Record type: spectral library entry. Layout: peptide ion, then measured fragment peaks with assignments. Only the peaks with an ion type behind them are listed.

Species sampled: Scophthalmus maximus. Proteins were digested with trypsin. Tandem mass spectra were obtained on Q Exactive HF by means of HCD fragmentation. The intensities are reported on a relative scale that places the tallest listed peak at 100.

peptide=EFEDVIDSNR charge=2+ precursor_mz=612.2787
604.305 | 100 = y5
491.221 | 61 = y4
818.400 | 53 = y7
249.124 | 50 = a2
947.443 | 47 = y8
703.375 | 35 = y6
120.081 | 33 = F immonium
503.177 | 32 = b4-H2O
175.119 | 27 = y1
376.194 | 26 = y3
259.109 | 25 = b2-H2O
277.118 | 18 = b2
388.150 | 13 = b3-H2O
Estimated probability: 0.99

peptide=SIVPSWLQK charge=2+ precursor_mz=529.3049
758.419 | 100 = y6
201.123 | 98 = b2
173.128 | 78 = a2
379.713 | 26 = y6(2+)
857.488 | 25 = y7
557.306 | 16 = y4-NH3
129.102 | 15 = y1-H2O
661.368 | 11 = y5
147.113 | 9 = y1
574.332 | 8 = y4
484.254 | 7 = internal PSWL
371.172 | 7 = internal PSW
300.192 | 6 = b3
279.155 | 6 = y4-NH3(2+)
275.171 | 5 = y2
130.086 | 5 = y1-NH3
388.258 | 5 = y3
159.093 | 4 = W immonium
197.130 | 4 = internal VP
Estimated probability: 0.99